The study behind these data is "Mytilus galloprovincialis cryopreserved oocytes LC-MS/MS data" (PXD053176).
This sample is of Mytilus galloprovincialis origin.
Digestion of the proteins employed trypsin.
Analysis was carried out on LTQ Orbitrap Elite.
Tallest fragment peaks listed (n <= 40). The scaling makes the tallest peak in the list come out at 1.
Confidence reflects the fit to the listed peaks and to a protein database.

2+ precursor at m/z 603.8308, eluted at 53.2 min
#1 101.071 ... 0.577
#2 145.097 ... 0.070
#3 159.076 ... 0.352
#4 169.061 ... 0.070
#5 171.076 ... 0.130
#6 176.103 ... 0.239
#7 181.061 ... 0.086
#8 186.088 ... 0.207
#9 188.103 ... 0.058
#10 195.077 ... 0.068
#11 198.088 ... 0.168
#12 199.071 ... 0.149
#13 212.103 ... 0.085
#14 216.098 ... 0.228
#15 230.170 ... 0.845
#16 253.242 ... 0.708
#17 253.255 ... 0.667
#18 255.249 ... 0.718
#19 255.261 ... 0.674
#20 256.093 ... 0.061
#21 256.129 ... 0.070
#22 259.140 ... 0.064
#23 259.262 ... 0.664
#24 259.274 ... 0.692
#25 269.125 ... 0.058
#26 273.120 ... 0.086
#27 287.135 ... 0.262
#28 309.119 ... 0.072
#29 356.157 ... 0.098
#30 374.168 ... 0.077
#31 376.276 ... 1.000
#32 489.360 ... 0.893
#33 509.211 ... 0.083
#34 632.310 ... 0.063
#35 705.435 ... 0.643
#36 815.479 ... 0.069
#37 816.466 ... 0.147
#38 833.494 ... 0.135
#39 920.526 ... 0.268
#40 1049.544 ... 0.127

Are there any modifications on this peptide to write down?
Yes (a TMT 6/10/11-plex tag on K9).

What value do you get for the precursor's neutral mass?
Neutral mass: 1205.647 Da; formula: (m/z − 1.00728) × 2.

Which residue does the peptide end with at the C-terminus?
Residue: lysine (K).

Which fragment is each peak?
376.276 → y1 +K(+229.16)
489.360 → y2 +L
705.435 → y4 +TD
833.494 → y5 +Q
920.526 → y6 +S
159.076 → b2 +TG
287.135 → b3 +Q
374.168 → b4 +S
815.479 → y5-18
816.466 → y5-17
269.125 → b3-18
356.157 → b4-18
259.140 → a3
273.120 → internal-GQS
101.071 → immonium Q
230.170 → intact tag

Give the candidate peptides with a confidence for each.
TGQSQTDLK(+229.16)
Match confidence: 0.99
Other possibilities: none

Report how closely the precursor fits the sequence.
The calculated m/z equals 603.8300; accordingly, the error equals +1.3 ppm.